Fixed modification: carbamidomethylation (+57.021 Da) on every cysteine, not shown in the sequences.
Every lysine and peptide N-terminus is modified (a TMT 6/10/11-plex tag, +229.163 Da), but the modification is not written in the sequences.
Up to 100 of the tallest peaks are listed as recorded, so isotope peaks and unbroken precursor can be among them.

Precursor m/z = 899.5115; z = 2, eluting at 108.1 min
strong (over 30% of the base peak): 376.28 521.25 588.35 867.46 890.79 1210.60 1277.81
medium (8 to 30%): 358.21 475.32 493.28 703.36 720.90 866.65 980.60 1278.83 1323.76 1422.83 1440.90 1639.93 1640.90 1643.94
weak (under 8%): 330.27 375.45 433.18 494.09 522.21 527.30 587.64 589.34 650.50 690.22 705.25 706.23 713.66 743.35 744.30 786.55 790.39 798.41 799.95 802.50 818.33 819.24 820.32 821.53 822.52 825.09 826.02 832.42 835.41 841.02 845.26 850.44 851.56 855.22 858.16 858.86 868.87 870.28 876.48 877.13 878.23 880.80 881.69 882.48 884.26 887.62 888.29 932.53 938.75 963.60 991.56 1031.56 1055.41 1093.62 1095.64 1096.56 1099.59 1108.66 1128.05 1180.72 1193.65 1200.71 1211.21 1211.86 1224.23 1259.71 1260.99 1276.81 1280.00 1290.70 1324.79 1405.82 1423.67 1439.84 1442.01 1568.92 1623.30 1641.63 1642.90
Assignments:
y1 376.28
y2 475.32
y3 588.35
y4 703.36
y5 866.65
y6 980.60
y7 1093.62
y8 1180.72
y9 1277.81
y10 1440.90
y10 2+ 720.90
b1 358.21
b2 521.25
b4 705.25
b5 818.33
b6 932.53
b7 1095.64
b8 1210.60
b9 1323.76
b10 1422.83
y6-NH3 963.60
y9-H2O 1259.71
b8-NH3 1193.65
a1 330.27
a2 493.28
p-H2O 2+ 890.79
b2 isotope 522.21
y3 isotope 589.34
b4 isotope 706.23
b5 isotope 819.24
b7 isotope 1096.56
y9 isotope 1278.83
b9 isotope 1324.79
b10 isotope 1423.67
y10 isotope 1442.01
Plausible peptides:
#1 QYPSLNYDLVK: secure
Modifications: only the fixed ones
Error: +0.3 ppm
Bonds covered: 10 of 10
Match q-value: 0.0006
Observed mass: 1797.008 Da
Order taken from the database: none

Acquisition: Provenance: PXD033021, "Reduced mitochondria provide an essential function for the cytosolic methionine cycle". The origin of the sample is Paratrimastix pyriformis. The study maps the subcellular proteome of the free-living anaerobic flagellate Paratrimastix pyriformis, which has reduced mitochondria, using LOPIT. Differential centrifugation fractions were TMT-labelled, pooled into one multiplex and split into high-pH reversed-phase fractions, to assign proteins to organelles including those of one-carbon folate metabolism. Sample details: material: cells; tmt channels: differential centrifugation subcellular fractions (LOPIT). Digestion of the proteins employed trypsin. For these measurements the instrument was Orbitrap Fusion and fragmentation was done by CID. Fragments were measured at unit resolution, so match them within 0.5 m/z.